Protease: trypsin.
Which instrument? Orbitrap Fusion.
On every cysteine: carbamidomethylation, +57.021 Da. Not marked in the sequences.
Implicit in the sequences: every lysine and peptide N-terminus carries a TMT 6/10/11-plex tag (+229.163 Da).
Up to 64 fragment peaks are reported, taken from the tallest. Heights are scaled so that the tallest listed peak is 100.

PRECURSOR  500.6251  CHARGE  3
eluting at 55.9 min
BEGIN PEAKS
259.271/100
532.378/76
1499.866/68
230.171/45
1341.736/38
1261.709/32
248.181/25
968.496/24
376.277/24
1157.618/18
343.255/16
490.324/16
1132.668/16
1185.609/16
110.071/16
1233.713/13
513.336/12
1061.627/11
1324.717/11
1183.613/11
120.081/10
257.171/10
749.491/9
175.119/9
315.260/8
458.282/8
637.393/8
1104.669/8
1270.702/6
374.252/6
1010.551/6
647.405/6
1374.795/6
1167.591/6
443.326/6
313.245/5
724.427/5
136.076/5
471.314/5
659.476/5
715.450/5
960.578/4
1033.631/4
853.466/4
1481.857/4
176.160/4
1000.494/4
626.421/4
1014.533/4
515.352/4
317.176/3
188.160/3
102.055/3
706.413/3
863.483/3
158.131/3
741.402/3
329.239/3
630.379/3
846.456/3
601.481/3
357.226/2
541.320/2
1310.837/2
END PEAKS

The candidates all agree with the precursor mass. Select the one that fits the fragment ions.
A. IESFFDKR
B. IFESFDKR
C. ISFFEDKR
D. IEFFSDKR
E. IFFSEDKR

Selected: E, IFFSEDKR.

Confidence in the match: 99%
Interpreted peaks:
y2	532.38
prec	1499.87
tag ion	230.17
b6	968.50
y7	1157.62
b1	343.26
b2	490.32
imm F	120.08
y1	175.12
a1	315.26
b3	637.39
y6	1010.55
y3	647.41
b4	724.43
b5	853.47
y2-17	515.35
imm E	102.06
b4-18	706.41
y5	863.48
y3-17	630.38
y5-17	846.46